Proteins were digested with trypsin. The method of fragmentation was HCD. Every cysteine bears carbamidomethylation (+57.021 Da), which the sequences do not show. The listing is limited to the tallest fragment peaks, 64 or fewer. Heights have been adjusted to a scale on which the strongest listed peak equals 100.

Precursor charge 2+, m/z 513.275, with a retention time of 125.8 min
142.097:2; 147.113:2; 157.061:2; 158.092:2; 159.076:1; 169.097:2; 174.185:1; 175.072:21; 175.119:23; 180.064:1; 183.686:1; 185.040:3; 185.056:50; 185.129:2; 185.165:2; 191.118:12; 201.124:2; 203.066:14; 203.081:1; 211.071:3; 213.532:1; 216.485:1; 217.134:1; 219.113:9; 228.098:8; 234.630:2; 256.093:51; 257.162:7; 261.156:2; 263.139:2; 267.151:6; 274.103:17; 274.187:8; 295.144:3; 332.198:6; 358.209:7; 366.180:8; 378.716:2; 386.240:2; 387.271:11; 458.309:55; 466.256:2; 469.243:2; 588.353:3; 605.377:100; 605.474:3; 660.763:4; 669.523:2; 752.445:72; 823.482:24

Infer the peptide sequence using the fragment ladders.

Given a precursor m/z of 513.275 and a charge of 2+, the neutral mass equals 1024.535 Da.

Starting from water plus a proton (19.018), the y series reads from the C-terminus:
y1 175.119: +156.101 = R
y2 274.187: +99.068 = V
y3 387.271: +113.084 = L/I
y4 458.309: +71.038 = A
y5 605.377: +147.068 = F
y6 752.445: +147.068 = F
y7 823.482: +71.037 = A
Intact peptide (MH+) less the final y ion: 202.06 = a gap that could be A + M, or D + S

b series, read from the N-terminus, beginning at a proton (1.007):
b2 203.066: +202.059 = a gap that could be A + M, or D + S
b3 274.103: +71.037 = A

These steps get as far as [gap 202.059]AFFALVR, leaving the gaps open. I and L are not distinguished.

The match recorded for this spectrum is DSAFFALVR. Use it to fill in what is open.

DS weighs 202.059, for the gap of 202.059.
The peptide's calculated mass is 1024.534 Da.

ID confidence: 99%
What each peak is:
158.092,y1-NH3
159.076,int. SA
175.072,a2
175.119,y1
185.056,b2-H2O
185.129,int. AL
191.118,int. AF-CO
203.066,b2
219.113,int. AF
256.093,b3-H2O
257.162,y2-NH3
267.151,int. FF-CO
274.103,b3
274.187,y2
295.144,int. FF
332.198,int. FAL
366.180,int. AFF
387.271,y3
458.309,y4
588.353,y5-NH3
605.377,y5
752.445,y6
823.482,y7